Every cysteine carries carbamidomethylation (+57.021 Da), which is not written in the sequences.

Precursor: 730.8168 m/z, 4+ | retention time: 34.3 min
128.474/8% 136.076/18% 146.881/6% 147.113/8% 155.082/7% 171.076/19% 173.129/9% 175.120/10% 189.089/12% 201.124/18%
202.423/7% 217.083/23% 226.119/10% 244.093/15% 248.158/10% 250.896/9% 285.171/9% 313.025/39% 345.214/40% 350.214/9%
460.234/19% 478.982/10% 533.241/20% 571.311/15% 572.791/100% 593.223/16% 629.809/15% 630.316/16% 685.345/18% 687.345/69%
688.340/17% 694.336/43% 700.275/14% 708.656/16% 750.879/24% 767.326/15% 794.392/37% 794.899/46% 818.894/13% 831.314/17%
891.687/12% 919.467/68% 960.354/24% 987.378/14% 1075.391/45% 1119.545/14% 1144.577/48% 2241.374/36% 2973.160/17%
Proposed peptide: TDSGMHAMEDQESLENPGAPHNPEPTK as its M+1 isotope
P(correct): 80%
Other candidates: TDSGMHAMEDQ(+0.98)ESLENPGAPHNPEPTK (confidence 10%)
Deamidation and a 13C precursor both add about 1 Da.
Precursor neutral mass: 2919.238 Da (M+1 peak)
Explained peaks, assuming the first: y1 = 147.113 | PG internal = 155.082 | SL-CO internal = 173.129 | a2 = 189.089 | SL internal = 201.124 | b2 = 217.083 | PGA internal = 226.119 | DQ internal = 244.093 | y2 = 248.158 | y3 = 345.214 | y8++ = 460.234 | y5 = 571.311 | y11++ = 572.791 | b11-H2O++ = 593.223 | y12++ = 629.809 | y12++ 13C = 630.316 | y6 = 685.345 | y13++ = 694.336 | b7 = 700.275 | y14++ = 750.879 | y15++ = 794.392 | y15++ 13C = 794.899 | b8 = 831.314 | y8 = 919.467 | b9 = 960.354 | b10 = 1075.391 | y11 = 1144.577

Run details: The sample under study is from Homo sapiens. The proteins underwent trypsin digestion. The spectra were recorded with HCD fragmentation.